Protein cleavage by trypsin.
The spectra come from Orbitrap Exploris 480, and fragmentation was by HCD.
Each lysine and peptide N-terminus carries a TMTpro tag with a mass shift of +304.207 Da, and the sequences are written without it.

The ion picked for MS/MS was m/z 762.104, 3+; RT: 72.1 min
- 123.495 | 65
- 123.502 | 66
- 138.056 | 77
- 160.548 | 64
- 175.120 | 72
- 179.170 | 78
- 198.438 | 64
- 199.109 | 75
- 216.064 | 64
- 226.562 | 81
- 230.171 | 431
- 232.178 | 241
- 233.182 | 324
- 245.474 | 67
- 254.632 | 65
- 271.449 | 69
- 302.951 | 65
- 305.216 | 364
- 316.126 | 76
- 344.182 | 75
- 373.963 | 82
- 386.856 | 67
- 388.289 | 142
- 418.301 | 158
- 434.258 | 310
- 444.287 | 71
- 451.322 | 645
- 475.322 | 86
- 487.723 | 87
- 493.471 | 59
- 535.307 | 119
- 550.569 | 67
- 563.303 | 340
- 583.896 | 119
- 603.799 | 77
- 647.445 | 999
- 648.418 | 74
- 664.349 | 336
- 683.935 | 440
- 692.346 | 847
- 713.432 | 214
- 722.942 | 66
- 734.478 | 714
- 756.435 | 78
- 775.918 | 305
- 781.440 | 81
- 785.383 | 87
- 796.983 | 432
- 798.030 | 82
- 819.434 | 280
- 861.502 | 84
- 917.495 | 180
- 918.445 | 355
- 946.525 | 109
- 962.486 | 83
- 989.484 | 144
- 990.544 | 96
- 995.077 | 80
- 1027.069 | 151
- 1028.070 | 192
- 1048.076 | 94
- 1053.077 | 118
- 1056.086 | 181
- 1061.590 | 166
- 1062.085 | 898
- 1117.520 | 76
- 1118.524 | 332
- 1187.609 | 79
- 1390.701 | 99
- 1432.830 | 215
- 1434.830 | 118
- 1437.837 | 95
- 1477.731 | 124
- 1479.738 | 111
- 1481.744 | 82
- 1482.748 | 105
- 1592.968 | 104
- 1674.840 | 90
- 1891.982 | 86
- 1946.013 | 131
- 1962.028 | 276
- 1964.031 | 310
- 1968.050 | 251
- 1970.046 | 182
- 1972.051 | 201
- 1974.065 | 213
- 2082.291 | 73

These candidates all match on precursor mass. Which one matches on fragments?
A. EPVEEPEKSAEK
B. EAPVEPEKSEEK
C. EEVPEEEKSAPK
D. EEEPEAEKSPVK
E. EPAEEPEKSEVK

D (EEEPEAEKSPVK). Matched b and y ions stand at 3 for A, 3 for B, 5 for C, 18 for D and 3 for E.

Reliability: very strong, 99%
Matched peaks:
451.322  y1
647.445  y3
734.478  y4
583.896  y5^2
648.418  y6^2
683.935  y7^2
1592.968  y9
796.983  y9^2
861.502  y10^2
434.258  b1
563.303  b2
692.346  b3
918.445  b5
989.484  b6
1118.524  b7
775.918  b8^2
819.434  b9^2
917.495  b11^2
535.307  a2
664.349  a3
756.435  precursor-17^3
946.525  internal PEAEKS
305.216  intact tag